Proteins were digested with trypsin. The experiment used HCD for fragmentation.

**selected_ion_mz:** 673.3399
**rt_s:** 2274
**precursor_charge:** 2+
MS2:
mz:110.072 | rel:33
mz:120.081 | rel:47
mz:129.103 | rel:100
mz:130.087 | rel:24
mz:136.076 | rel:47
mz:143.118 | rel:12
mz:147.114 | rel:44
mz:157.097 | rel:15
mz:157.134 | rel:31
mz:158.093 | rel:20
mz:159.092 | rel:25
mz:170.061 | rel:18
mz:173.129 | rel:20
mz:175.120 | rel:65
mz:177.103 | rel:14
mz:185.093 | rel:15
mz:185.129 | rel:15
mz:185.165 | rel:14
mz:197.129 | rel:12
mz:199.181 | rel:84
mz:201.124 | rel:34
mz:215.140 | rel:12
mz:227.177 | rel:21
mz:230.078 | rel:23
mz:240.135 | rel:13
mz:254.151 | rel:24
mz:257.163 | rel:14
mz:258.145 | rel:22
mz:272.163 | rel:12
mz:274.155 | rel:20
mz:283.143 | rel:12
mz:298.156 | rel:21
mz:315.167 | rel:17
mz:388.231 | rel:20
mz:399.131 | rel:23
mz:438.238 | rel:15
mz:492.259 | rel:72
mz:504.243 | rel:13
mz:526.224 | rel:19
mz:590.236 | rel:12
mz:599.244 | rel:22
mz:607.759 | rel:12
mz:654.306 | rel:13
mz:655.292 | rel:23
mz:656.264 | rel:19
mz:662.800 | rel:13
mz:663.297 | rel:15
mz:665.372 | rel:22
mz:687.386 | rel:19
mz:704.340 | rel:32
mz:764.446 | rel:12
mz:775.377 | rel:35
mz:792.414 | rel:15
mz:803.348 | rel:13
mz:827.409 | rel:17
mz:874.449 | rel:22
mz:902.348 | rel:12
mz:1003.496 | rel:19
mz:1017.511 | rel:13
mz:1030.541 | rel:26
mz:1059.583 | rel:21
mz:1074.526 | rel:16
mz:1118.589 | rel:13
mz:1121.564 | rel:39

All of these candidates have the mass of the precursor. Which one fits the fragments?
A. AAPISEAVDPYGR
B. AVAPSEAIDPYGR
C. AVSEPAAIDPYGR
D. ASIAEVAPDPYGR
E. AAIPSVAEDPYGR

Option: D; peptide: ASIAEVAPDPYGR. Ion matches (b and y): 3 for A, 3 for B, 3 for C, 8 for D and 2 for E.

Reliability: confident
Identified fragments: {"136.076": "immonium Y", "158.093": "y1-NH3", "175.120": "y1", "254.151": "b3-H2O", "272.163": "b3", "492.259": "y4", "704.340": "y6", "775.377": "y7", "874.449": "y8", "1003.496": "y9", "1074.526": "y10"}